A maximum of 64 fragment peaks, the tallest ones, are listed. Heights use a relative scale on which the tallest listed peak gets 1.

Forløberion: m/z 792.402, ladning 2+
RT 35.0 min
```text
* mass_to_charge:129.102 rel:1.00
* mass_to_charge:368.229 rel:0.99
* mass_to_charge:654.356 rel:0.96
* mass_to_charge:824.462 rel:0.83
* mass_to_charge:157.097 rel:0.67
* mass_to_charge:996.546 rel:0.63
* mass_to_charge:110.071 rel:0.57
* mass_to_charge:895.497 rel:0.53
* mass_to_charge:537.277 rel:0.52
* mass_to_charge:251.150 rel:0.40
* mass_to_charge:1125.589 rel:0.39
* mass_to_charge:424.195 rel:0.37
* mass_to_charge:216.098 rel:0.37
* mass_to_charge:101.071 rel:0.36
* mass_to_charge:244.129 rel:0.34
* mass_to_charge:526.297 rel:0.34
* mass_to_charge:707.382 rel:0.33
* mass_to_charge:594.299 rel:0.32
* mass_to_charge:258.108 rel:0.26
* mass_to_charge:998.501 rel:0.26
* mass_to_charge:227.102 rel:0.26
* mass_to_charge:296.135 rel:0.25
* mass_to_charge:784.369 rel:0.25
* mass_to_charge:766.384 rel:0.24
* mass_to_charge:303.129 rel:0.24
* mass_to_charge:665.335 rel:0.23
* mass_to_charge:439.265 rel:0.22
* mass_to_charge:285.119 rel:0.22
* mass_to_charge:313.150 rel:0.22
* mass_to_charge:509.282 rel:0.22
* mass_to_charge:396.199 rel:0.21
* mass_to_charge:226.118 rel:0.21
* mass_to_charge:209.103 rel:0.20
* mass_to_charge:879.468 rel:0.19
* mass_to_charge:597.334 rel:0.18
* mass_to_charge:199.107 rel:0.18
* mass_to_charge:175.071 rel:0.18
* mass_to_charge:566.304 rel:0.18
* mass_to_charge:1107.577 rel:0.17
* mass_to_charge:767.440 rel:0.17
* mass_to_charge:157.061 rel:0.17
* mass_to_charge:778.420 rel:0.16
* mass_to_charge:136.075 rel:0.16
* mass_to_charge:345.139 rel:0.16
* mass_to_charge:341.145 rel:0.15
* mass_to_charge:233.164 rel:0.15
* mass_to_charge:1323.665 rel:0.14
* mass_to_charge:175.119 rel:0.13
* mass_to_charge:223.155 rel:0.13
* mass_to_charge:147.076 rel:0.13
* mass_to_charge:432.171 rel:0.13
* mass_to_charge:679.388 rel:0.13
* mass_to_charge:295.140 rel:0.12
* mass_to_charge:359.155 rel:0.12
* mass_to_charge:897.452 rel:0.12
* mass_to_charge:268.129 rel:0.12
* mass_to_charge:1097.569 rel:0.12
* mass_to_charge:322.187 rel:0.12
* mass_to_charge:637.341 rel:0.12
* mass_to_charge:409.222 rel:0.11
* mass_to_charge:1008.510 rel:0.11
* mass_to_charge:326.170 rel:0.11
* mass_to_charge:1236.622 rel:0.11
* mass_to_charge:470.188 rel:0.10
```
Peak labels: [(368.229, "y3 +HLV"), (439.265, "y4 +A"), (526.297, "y5 +S"), (597.334, "y6 +A"), (654.356, "y7 +G"), (767.440, "y8 +I"), (824.462, "y9 +G"), (895.497, "y10 +A"), (996.546, "y11 +T"), (1125.589, "y12 +E"), (157.097, "b2 +GV"), (244.129, "b3 +S"), (1107.577, "y12-H2O"), (1236.622, "y13-NH3"), (226.118, "b3-H2O"), (313.150, "b4-H2O"), (129.102, "a2"), (147.076, "int SS-CO"), (157.061, "int SS-H2O"), (175.071, "int SS"), (209.103, "int AH"), (216.098, "int SQ"), (223.155, "int HL-CO"), (251.150, "int HL"), (258.108, "int QE"), (285.119, "int SSQ-H2O"), (296.135, "int SAH"), (303.129, "int SSQ"), (322.187, "int AHL"), (341.145, "int QET-H2O"), (345.139, "int SQE"), (359.155, "int QET"), (409.222, "int SAHL"), (432.171, "int SSQE"), (101.071, "immonium Q"), (110.071, "immonium H")]
Ranking: {"GVSSQETAGIGASAHLV": "99%"}
Formula: C66H110N20O25
Backbone bonds with an ion: 12 of 16
Protein match: Nicotinamide phosphoribosyltransferase (NAMPT, P43490)
Taxon: Homo sapiens
Neutral mass: 1582.789 Da

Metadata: The specimen is from Homo sapiens. Conditions of this sample: clinical group: histologically normal; time: adult; material: liver; extract: basic reversed-phase peptide fractionation; method: basic reversed-phase fractionation, LTQ Orbitrap Velos; fraction: 16. Fragmentation method: HCD.